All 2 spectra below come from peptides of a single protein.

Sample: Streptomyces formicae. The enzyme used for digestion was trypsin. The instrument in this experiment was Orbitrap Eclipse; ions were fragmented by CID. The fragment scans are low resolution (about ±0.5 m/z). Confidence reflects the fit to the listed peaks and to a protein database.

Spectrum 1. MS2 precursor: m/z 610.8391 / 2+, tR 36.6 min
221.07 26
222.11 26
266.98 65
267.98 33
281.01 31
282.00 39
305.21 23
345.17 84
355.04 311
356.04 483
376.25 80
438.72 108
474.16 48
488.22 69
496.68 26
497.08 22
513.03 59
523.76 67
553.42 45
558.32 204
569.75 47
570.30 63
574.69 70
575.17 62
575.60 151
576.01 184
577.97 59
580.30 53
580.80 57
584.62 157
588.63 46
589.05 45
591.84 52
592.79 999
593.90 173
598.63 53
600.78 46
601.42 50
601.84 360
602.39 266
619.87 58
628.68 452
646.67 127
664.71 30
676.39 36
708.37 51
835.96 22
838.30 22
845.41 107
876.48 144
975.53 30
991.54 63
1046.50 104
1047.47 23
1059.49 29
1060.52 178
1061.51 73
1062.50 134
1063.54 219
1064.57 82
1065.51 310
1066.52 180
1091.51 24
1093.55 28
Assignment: [TMTpro]-AHYAEVAR
Probability: 99%
Fragment ions: 601.84 [precursor-H2O++]; 355.04 [y6++]; 876.48 [b5+]; 438.72 [b5++]; 845.41 [y7+]; 1046.50 [b7+]; 345.17 [y3+]; 376.25 [b1+]; 708.37 [y6+]; 474.16 [y4+]; 676.39 [b3+]; 975.53 [b6+]; 1047.47 [b7+ iso1]

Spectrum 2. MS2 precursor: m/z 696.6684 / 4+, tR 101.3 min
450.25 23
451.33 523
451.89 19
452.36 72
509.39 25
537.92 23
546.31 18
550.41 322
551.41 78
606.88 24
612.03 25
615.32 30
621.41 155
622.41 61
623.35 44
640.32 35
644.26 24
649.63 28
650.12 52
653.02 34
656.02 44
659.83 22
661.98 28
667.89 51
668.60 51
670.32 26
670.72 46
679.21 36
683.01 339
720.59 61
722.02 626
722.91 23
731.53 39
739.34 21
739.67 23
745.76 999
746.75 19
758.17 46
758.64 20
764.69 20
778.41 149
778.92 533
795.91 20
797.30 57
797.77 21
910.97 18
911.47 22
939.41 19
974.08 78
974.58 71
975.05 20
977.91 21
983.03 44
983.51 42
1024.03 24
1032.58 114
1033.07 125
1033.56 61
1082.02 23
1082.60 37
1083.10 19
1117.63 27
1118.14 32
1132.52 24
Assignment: [TMTpro]-VDLVPSLLAQLHTEGSVVAVK[TMTpro]
Probability: 99%
Fragment ions: 451.33 [y1+]; 550.41 [y2+]; 621.41 [y3+]; 778.41 [y12-NH3++]; 1033.07 [b17++]; 551.41 [y2+ iso1]; 720.59 [y4+]; 622.41 [y3+ iso1]; 731.53 [b4+]

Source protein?
1-pyrroline-4-hydroxy-2-carboxylate deaminase (KY5_6954c, A0A291QK70).

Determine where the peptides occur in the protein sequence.
AHYAEVAR (127-134), VDLVPSLLAQLHTEGSVVAVK (150-170).

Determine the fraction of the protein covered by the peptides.
In residues: 29 of 302, or 10%.